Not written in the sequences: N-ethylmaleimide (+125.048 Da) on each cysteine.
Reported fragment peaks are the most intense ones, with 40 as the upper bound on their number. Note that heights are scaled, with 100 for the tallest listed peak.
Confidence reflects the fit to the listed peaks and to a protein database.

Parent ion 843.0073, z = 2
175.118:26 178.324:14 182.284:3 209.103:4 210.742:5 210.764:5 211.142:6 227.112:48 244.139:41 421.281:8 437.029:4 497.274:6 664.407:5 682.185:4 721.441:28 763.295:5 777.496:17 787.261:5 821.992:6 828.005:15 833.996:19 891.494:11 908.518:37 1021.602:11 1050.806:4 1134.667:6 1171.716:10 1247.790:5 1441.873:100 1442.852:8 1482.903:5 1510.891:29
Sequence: SRPPLILPPLSPLER (prob. 99%)
Formula: C78H133N21O20
Precursor error: -2.1 ppm
Intensity explained: 81%
Bonds covered: 5 of 14
Specificity: one end was not made by the enzyme
Residues whose order the peaks leave open: S1-R2, P3-I6, P8-S11, P12-E14
Assignments:
175.118 → y1
211.142 → internal-PL
227.112 → b2-NH3
244.139 → b2
421.281 → internal-PPLI
497.274 → y4-NH3
664.407 → b6
721.441 → y13++
777.496 → b7
833.996 → precursor-H2O++
891.494 → y8-NH3
908.518 → y8
1021.602 → y9
1171.716 → b11
1441.873 → y13
1482.903 → a14
1510.891 → b14

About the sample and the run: The study's record names Yarrowia lipolytica and Rhodotorula toruloides. Recorded for this sample: strain: IFO0880; material: cells; method: label-free data-dependent acquisition, Orbitrap Fusion Lumos. The proteins had been digested by trypsin. Which fragmentation method? HCD.